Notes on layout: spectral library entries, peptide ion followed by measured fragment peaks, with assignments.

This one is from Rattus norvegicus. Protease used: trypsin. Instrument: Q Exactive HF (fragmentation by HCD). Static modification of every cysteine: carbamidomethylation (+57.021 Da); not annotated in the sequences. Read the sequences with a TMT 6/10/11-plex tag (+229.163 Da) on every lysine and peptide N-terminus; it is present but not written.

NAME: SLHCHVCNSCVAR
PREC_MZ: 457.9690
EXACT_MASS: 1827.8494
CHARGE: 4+
mass  rel_int  ion
101.072  16
102.056  28
110.072  100  immonium H
112.087  9  immonium R-NH3
116.017  19
133.043  36  immonium C(cam)
158.093  12  y1-NH3
173.092  10
175.119  98  y1
217.567  25
217.601  12
217.834  10
217.853  9
230.171  48  whole tag
232.112  10
246.156  52  y2
248.181  12
301.242  9
313.210  11
324.689  9
329.240  20
331.218  29
345.228  56  y3
346.227  9
348.246  23
359.213  11
376.276  57
386.261  60
386.680  13
418.724  43
427.771  13
429.240  21
430.288  28  b2
431.286  13
432.723  43  b5++
435.776  19
448.785  12
449.279  60
451.592  15
460.283  9
468.259  19
477.323  26
482.255  22  b6++
487.308  11
504.335  20
505.255  35  y4
558.787  19
567.345  14  b3
588.323  20
592.289  13  y5
606.369  11
609.347  9
614.306  14
619.296  15  b8++
625.370  10
626.376  20
634.365  12
669.820  9
705.395  9
720.412  23
727.380  16  b4
755.444  9
756.447  29
757.450  39
Match probability: 99%

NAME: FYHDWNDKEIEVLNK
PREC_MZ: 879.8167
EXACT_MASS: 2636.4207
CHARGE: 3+
mass  rel_int  ion
110.072  8  immonium H
136.076  17  immonium Y
159.133  6
175.119  6
175.156  6
176.159  8
181.097  8
230.170  85  whole tag
248.181  23
304.311  5
349.242  9  a1
376.276  40  y1
377.236  31  b1
490.319  30  y2
507.320  9
540.302  27  b2
603.403  29  y3
649.364  6  a3
674.358  15
677.363  18  b3
702.471  25  y4
715.954  100  y8++
773.472  12  y9++
782.904  9  b8++
783.404  10  b8++ isotope
792.389  67  b4
809.419  5
813.490  7
815.498  6
822.456  7
827.437  7
828.102  7
830.498  12  y10++
831.513  29  y5
837.424  16
847.428  38  b9++
858.417  7
859.443  7
873.462  7
873.814  25  precursor-H2O+++
874.144  45  precursor-NH3+++
903.965  18  b10++
923.529  67  y11++
944.599  16  y6
968.490  34  b11++
981.047  19  y12++
982.030  8
1018.017  19  b12++
1049.567  20  y13++
1067.474  8
1073.640  8  y7
1074.565  13  b13++
1075.553  8
1092.506  6  b6
1131.115  19  y14++
1131.597  30  b14++
1181.610  6
1197.083  9
1197.560  8
1204.640  18
1207.536  41  b7
1231.655  8
1240.167  31
1240.651  77
Match probability: 99%